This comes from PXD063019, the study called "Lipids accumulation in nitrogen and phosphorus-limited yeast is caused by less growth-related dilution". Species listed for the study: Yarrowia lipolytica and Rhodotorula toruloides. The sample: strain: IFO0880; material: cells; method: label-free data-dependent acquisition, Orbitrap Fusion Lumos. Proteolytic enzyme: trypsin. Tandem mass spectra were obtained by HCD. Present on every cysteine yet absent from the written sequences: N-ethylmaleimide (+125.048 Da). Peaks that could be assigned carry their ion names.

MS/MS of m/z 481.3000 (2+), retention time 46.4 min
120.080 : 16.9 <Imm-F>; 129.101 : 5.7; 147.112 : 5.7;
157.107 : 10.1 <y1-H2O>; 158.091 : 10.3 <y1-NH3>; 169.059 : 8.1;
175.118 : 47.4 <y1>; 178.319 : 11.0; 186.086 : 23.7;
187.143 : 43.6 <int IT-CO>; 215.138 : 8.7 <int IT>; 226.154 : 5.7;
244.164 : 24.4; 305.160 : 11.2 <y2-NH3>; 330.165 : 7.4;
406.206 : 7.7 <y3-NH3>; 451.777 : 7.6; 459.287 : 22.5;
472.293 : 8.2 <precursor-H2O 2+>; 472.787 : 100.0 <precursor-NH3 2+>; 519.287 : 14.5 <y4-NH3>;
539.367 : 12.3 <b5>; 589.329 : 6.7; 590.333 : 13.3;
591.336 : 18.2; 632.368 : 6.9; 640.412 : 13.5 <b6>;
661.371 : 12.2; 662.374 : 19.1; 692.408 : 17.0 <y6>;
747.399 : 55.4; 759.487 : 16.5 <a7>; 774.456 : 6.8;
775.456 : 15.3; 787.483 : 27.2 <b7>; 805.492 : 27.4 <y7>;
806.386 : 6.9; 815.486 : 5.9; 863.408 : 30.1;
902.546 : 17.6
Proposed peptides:
* RLGVITFR - 0.99
Modified residues: none
Chemical formula: C44H76N14O10
Calculated monoisotopic mass: 960.5869 Da
Backbone bonds with an ion: 5 of 7
Residues the ladder does not order: G3-I5